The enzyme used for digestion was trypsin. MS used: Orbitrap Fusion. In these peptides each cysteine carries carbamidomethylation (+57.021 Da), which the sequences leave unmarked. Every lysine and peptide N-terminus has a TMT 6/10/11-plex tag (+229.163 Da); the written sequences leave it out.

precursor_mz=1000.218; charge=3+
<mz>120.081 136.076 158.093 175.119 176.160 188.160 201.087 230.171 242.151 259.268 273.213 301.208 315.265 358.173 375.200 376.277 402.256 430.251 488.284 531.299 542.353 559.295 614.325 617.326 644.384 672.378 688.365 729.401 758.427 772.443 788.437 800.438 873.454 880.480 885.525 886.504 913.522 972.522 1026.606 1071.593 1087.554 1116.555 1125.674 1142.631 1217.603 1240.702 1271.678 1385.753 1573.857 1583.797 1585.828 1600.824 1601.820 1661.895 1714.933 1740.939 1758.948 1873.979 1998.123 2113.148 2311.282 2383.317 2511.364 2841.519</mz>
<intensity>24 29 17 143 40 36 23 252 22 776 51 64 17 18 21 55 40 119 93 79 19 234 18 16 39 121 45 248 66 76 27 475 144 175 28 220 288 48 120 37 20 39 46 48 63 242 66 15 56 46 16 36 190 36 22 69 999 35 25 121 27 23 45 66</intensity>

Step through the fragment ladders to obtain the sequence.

The neutral mass is 2997.632 Da for the 3+ precursor at m/z 1000.218.

y series, C-terminal residue first, counted from water plus a proton (19.018):
y1 175.119: +156.101 = R
y3 375.200: +200.081 = a gap that fits A + E (order open)
y4 488.284: +113.084 = L/I
y5 617.326: +129.042 = E
y6 688.365: +71.039 = A
y8 886.504: +198.139 = tentatively V + V
y10 1116.555: +230.051 = tentatively D + D
y11 1217.603: +101.048 = T
y13 1661.895: +444.292 = a gap that fits K(+229.16) + S (order open)
y14 1758.948: +97.053 = P
y15 1873.979: +115.031 = D
Interval from the last y ion to the full peptide (MH+): 1124.66 = residues left unassigned

b series, reading in from the N-terminus, initial value a proton (1.007):
b1 301.208: +300.201 = A with the terminal +229.16
b2 430.251: +129.043 = E
b3 559.295: +129.044 = E
b4 672.378: +113.083 = L/I
b5 729.401: +57.023 = G
b6 800.438: +71.037 = A
b7 913.522: +113.084 = L/I
b8 1026.606: +113.084 = L/I
b9 1125.674: +99.068 = V
b10 1240.702: +115.028 = D
b? 1998.123: +757.421 = residues left unassigned
b? 2113.148: +115.025 = D
b? 2311.282: +198.134 = tentatively V + V
b? 2511.364: +200.082 = a gap that fits A + E (order open)

Across the two ladders, b 1998.123 to the complement of y 1116.555: 115.03 = D

Together the steps give AEELGALLVDP[444.292 Da]TDD[198.134 Da]AEL[200.081 Da]R, with each open stretch written as its mass. Any L could be I.

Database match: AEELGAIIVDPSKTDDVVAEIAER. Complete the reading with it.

444.292 Da is SK[TMT6plex], whose residues add up to 444.290.
198.134 Da is VV, whose residues add up to 198.137.
200.081 Da is AE, whose residues add up to 200.080.
The whole peptide comes to 2997.628 Da, against 2997.632 measured.

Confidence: very high, 99%
Identified fragments: y14+ 1758.95 | b6+ 800.44 | b7+ 913.52 | cleaved tag 230.17 | b5+ 729.40 | b10+ 1240.70 | b3+ 559.30 | y8+ 886.50 | int(PSKTDD) 873.45 | y1+ 175.12 | b4+ 672.38 | b16+ 2113.15 | b8+ 1026.61 | b2+ 430.25 | y4+ 488.28 | a3+ 531.30 | a6+ 772.44 | y14-H2O+ 1740.94 | int(PSKTD) 758.43 | b1+ 301.21 | y11+ 1217.60 | a1+ 273.21 | b9+ 1125.67 | b20+ 2511.36 | y6+ 688.37 | a2+ 402.26 | y10+ 1116.56 | a4+ 644.38 | y13+ 1661.90 | y15+ 1873.98 | a7+ 885.53 | b18+ 2311.28 | b15+ 1998.12 | int(AE) 201.09 | int(LGA) 242.15 | y3+ 375.20 | int(PSK) 542.35 | y3-NH3+ 358.17 | y1-NH3+ 158.09 | y5+ 617.33